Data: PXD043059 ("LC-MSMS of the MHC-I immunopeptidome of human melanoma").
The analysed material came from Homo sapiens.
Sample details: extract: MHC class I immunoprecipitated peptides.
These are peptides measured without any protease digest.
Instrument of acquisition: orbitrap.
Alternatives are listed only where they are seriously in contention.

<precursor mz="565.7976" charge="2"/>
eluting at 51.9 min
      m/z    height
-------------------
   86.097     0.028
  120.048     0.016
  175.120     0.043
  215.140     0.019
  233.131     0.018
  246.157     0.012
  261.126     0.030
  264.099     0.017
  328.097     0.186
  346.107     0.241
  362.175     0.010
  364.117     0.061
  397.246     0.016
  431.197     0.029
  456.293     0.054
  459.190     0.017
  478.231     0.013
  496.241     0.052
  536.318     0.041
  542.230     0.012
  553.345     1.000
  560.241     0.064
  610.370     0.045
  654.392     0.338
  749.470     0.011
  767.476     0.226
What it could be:
1. ESM[+15.9949]LTPPIAR	very strong, 99%
Precursor mass error: +0.4 ppm | Matched intensity: 85% | Bonds covered: 6 of 9 | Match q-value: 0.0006 | Species: Homo sapiens | Stretches of unproven order: E1-M3, P7-I8
Assigned peaks: 86.10: Imm-L/I | 175.12: y1 | 215.14: int(LT) | 233.13: int(M[+15.9949]L-CO) | 246.16: y2 | 261.13: int(M[+15.9949]L) | 346.11: b3-H2O | 362.18: int(M[+15.9949]LT) | 364.12: b3 | 456.29: y4 | 459.19: b4-H2O | 536.32: y5-NH3 | 553.35: y5 | 560.24: b5-H2O | 654.39: y6 | 749.47: y7-H2O | 767.48: y7